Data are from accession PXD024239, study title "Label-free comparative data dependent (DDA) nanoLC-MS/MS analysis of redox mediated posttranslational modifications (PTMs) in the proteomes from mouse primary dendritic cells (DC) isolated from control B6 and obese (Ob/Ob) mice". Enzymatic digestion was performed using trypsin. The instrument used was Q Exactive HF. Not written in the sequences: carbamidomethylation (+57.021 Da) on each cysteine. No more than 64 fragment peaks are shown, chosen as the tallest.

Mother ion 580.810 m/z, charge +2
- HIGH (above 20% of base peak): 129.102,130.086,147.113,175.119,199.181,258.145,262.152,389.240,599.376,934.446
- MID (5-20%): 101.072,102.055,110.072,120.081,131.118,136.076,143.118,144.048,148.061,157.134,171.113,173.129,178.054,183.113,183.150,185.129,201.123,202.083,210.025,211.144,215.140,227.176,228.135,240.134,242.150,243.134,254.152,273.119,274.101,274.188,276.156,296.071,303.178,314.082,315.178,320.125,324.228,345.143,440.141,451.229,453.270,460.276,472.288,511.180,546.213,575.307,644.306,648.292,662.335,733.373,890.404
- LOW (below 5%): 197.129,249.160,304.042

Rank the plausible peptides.
LISNASDALEK
Estimated probability: 99%

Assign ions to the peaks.
a2 (199.181), y1-H2O (129.102), y9 (934.446), y1 (147.113), y2-H2O (258.145), y1-NH3 (130.086), y3 (389.240), y2 (276.156), b2 (227.176), y4 (460.276), y6 (662.335), y7 (733.373), imm E (102.055), int ASD (274.101), int SNA (273.119), y5 (575.307), int ASDA (345.143)

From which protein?
Heat shock protein 75 kDa, mitochondrial (Trap1, Q9CQN1), residues 118 to 128.